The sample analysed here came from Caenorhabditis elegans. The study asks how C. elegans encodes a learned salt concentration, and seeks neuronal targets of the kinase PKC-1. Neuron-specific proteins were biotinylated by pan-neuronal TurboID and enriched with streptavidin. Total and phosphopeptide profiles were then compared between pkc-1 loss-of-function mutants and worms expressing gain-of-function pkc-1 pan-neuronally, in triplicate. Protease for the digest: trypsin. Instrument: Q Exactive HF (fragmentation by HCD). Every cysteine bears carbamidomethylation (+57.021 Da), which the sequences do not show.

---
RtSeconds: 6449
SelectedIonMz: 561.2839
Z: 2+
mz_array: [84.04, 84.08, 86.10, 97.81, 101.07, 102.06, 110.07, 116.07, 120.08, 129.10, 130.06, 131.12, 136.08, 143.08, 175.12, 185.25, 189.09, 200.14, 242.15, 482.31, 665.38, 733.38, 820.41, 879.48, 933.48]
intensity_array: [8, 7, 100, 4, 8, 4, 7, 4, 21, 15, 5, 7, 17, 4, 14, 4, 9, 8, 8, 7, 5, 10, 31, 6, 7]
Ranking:
#1 STISTFFYR - fairly confident
Modified residues: none
Mass error: -1.8 ppm
Cleavages seen: 4 of 8
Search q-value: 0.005
Measured neutral mass: 1120.553 Da
Residues whose order the peaks leave open: S1-T2, T5-Y8
Ions assigned: 175.12 y1 | 733.38 y5 | 820.41 y6 | 933.48 y7 | 189.09 b2 | 86.10 imm L/I | 120.08 imm F | 136.08 imm Y